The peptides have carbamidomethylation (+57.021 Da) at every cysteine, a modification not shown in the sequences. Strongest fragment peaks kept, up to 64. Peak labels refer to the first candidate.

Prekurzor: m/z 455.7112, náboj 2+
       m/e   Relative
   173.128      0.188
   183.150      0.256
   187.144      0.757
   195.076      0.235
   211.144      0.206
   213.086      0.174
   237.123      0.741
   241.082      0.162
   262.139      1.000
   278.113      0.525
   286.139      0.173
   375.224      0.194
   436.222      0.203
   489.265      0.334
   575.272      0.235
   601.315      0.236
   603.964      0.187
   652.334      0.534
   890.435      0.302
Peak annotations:
b2-H2O 241.08
y2 262.14
y3 375.22
y4 489.27
y5 652.33
Plausible peptides:
  EEYNIDK (99%)
PTMs: none; Formula: C39H59N9O16; Precursor mass error: -0.1 ppm; Bond coverage: 4 of 6; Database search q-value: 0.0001; Taxon: Pseudomonas aeruginosa; Neutral mass: 909.408 Da; Order not shown by the fragments: D6-K7

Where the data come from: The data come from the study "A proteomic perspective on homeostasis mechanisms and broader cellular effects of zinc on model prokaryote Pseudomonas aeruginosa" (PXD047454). The origin of the sample is Pseudomonas aeruginosa PAO1. The sample: material: cells; medium: M9 minimal medium; time: 16 h (mid-log phase). Digestion enzyme: trypsin. Instrument for these spectra: Q Exactive.